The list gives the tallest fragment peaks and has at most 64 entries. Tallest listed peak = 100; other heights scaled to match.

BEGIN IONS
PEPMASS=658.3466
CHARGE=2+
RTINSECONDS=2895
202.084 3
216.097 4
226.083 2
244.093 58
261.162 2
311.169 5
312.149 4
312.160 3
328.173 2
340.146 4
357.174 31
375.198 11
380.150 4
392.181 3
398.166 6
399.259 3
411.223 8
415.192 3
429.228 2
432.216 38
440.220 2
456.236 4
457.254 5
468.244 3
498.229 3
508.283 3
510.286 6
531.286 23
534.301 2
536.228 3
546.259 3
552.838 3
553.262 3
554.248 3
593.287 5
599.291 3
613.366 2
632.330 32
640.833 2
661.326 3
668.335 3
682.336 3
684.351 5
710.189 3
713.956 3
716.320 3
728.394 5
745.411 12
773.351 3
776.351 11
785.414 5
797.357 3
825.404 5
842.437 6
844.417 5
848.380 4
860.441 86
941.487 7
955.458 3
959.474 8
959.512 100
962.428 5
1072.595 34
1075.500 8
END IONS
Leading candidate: DQIVDLTVGNNK
Certainty: confident
Molecular formula: C55H94N16O21
Calculated monoisotopic mass: 1314.6779 Da
Intensity explained: 74%
Bond coverage: 8 of 11
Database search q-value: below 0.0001
From protein: Keratin, type I cytoskeletal 9 (KRT9, P35527)
Position in protein: 213-224
Stretches of unproven order: D1-Q2, N10-K12
Explained peaks: {"a2": 216.097, "b2-H2O": 226.083, "b2": 244.093, "b3-NH3": 340.146, "b3": 357.174, "y3": 375.198, "y4-NH3": 415.192, "internal VDLT": 429.228, "y4": 432.216, "b4": 456.236, "y5": 531.286, "b5-H2O": 553.262, "b5-NH3": 554.248, "y6": 632.330, "b6": 684.351, "y7-NH3": 728.394, "y7": 745.411, "y8-H2O": 842.437, "y8": 860.441, "b9": 941.487, "y9": 959.512, "y10": 1072.595}

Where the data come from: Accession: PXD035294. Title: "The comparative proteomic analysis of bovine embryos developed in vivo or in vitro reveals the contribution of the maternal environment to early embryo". Species: Bos taurus. Protease used: trypsin. Spectrometer: timsTOF.